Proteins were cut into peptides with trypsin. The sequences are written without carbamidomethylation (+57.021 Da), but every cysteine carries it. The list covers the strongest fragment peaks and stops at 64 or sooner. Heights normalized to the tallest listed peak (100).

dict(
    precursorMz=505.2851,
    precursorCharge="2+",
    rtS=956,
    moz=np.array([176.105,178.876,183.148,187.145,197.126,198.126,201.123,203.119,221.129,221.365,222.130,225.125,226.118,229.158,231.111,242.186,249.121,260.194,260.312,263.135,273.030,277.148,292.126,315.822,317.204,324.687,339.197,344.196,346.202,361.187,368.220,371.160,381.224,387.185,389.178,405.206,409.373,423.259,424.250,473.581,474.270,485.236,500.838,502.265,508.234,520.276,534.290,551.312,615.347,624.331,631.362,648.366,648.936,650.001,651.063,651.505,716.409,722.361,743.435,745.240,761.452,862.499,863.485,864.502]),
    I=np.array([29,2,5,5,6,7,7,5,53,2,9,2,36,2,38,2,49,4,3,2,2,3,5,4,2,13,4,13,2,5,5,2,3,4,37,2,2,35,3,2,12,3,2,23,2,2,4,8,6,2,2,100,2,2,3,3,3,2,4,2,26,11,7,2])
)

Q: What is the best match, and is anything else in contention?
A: FTLPQYLK
Estimated confidence: firm
Alternative assignments: n/a

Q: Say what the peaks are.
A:
m/z 221.129: a2
m/z 222.130: a2 13C
m/z 226.118: int. PQ
m/z 231.111: b2-H2O
m/z 242.186: y2-H2O
m/z 249.121: b2
m/z 260.194: y2
m/z 292.126: int. QY
m/z 324.687: y5++
m/z 339.197: int. LPQ
m/z 344.196: b3-H2O
m/z 381.224: y6++
m/z 389.178: int. PQY
m/z 423.259: y3
m/z 502.265: int. LPQY
m/z 534.290: y4-NH3
m/z 551.312: y4
m/z 648.366: y5
m/z 761.452: y6
m/z 862.499: y7

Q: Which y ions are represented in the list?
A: y2, y3, y4, y5, y6 and y7.

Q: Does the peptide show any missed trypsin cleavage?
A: Missed cleavages: none.